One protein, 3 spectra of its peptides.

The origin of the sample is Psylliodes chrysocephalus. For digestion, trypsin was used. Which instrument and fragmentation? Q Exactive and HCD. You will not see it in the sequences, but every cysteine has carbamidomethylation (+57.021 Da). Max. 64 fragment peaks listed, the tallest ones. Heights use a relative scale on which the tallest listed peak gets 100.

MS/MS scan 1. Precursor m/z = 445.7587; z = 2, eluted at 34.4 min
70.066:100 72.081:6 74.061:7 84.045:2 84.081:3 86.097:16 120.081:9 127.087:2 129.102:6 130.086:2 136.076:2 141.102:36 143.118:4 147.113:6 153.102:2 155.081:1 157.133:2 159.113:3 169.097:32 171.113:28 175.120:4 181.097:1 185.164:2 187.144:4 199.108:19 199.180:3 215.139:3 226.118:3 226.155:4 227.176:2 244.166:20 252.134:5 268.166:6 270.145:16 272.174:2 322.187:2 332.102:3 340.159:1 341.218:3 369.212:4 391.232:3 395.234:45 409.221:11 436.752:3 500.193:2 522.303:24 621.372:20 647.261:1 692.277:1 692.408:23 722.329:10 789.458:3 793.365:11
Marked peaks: 70.066: imm. P; 72.081: imm. V; 74.061: a1+; 86.097: imm. L/I; 120.081: imm. F; 141.102: internal-PA-CO; 169.097: internal-PA; 171.113: a2+; 175.120: y1+; 181.097: b2-H2O+; 199.108: b2+; 252.134: b3-H2O+; 268.166: internal-PAV; 270.145: b3+; 322.187: y2+; 341.218: a4+; 369.212: b4+; 395.234: y7++; 409.221: y3+; 436.752: prec-H2O++; 522.303: y4+; 621.372: y5+; 692.408: y6+; 789.458: y7+
Sequence: TPAVLSFR, 0.99

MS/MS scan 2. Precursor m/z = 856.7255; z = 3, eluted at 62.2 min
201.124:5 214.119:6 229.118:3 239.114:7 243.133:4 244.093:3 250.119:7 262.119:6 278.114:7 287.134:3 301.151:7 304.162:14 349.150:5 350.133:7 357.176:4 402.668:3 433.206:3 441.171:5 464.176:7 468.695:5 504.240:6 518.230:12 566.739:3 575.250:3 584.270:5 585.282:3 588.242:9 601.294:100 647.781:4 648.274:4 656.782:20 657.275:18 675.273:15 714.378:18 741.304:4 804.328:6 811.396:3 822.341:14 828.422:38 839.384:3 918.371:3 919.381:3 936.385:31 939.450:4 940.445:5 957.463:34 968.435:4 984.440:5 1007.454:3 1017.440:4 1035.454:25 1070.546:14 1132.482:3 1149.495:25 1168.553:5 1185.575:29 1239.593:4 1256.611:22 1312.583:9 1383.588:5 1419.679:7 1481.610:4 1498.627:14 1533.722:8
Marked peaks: 201.124: internal-DL-CO; 214.119: internal-NV; 229.118: internal-DL; 239.114: b2+; 243.133: internal-LE; 244.093: internal-EN; 250.119: internal-NY-CO; 262.119: internal-FN; 278.114: internal-NY; 287.134: y2-NH3+; 301.151: y5++; 304.162: y2+; 349.150: internal-SFN; 350.133: internal-SDF; 357.176: internal-LEN; 402.668: b7-H2O++; 433.206: y3+; 441.171: b4+; 464.176: internal-NYAD; 468.695: b8++; 504.240: y4+; 518.230: b9++; 566.739: b10-NH3++; 575.250: b10++; 584.270: y5-NH3+; 588.242: b5+; 601.294: y5+; 647.781: b11-H2O++; 648.274: b11-NH3++; 656.782: b11++; 675.273: b6+; 714.378: y6+; 741.304: b13-NH3++; 804.328: b7-H2O+; 811.396: y7-NH3+; 822.341: b7+; 828.422: y7+; 918.371: b8-H2O+; 919.381: b16-NH3++; 936.385: b8+; 939.450: y8-H2O+; 940.445: y8-NH3+; 957.463: y8+; 984.440: b17++; 1007.454: a9+; 1017.440: b9-H2O+; 1035.454: b9+; 1070.546: y9+; 1149.495: b10+; 1168.553: y10-NH3+; 1185.575: y10+; 1239.593: y11-NH3+; 1256.611: y11+; 1383.588: b12+; 1419.679: y12+; 1481.610: b13-NH3+; 1498.627: b13+; 1533.722: y13+
Sequence: HTSDFSFNVNYADLENLPAEER, 0.99

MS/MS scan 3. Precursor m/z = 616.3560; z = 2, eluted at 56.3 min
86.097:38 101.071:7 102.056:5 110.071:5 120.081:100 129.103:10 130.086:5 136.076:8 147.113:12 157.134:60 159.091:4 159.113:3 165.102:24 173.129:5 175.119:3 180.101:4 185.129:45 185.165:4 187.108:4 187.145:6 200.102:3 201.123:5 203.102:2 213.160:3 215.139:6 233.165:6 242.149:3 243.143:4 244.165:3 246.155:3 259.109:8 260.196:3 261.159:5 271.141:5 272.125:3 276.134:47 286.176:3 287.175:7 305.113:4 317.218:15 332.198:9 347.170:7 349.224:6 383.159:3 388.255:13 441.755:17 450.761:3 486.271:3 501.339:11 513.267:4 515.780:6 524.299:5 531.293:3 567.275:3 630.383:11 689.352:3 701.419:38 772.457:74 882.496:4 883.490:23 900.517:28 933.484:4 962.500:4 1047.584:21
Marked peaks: 86.097: imm. L/I; 101.071: imm. Q; 102.056: imm. E; 120.081: imm. F; 129.103: y1-H2O+; 130.086: y1-NH3+; 147.113: y1+; 157.134: a2+; 185.129: b2+; 200.102: internal-QA; 233.165: internal-LF-CO; 242.149: internal-LAG; 260.196: y2+; 261.159: internal-LF; 271.141: internal-QAA; 272.125: internal-AAE; 276.134: internal-FQ; 317.218: y3+; 332.198: b3+; 347.170: internal-FQA; 388.255: y4+; 441.755: y9-H2O++; 450.761: y9++; 501.339: y5+; 515.780: y10-NH3++; 524.299: y10++; 531.293: b5+; 630.383: y6+; 701.419: y7+; 772.457: y8+; 883.490: y9-NH3+; 900.517: y9+; 1047.584: y10+
Sequence: ALFQAAELAGLK, 0.99

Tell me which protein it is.
Hypoxia up-regulated protein 1 (PSYICH_LOCUS4985, A0A9P0CK86).

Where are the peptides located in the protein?
TPAVLSFR (58-65), ALFQAAELAGLK (177-188), HTSDFSFNVNYADLENLPAEER (472-493).

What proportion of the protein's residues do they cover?
That is 42 of 930 residues, so 5%.